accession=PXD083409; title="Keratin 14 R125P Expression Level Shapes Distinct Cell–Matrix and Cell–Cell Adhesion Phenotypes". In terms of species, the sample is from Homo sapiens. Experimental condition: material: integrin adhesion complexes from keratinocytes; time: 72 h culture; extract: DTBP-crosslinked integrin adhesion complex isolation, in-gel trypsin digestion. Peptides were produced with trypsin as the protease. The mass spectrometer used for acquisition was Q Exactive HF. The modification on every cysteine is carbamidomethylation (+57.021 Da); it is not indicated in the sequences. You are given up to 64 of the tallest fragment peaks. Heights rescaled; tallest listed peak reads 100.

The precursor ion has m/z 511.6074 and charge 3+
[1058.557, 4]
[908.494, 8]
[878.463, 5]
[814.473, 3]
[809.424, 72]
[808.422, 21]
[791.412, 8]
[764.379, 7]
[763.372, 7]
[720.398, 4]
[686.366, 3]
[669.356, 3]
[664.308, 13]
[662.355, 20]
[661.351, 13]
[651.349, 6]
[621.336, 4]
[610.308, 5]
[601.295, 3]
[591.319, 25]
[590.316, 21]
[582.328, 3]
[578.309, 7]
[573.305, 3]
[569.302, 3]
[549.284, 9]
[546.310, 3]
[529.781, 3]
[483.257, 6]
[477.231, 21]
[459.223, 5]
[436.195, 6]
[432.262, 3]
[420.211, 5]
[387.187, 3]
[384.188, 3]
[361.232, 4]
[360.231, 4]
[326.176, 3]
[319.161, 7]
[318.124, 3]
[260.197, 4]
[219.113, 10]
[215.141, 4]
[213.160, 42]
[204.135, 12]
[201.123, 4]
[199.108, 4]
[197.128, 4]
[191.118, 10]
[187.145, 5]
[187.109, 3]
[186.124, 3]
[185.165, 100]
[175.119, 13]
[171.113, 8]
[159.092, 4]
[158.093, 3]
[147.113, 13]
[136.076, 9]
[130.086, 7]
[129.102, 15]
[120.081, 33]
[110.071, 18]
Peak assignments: 147.113 is y1 +K, 260.197 is y2 +L, 720.398 is y6, 878.463 is y8 +GT, 610.308 is y11++ +PPM[Oxidation], 213.160 is b2 +VL, 129.102 is y1-H2O, 130.086 is y1-NH3, 814.473 is y8-CH4SO, 1058.557 is y10-CH4SO, 578.309 is y11-CH4SO++, 185.165 is a2
Best hit: VLTPPM[Oxidation]GTVM[Oxidation]DVLK - very high, 99%
Formula: C67H117N15O21S2
Mass error: +0.9 ppm
Backbone bonds with an ion: 6 of 13
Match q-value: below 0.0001
Organism: Homo sapiens
Observed mass: 1531.800 Da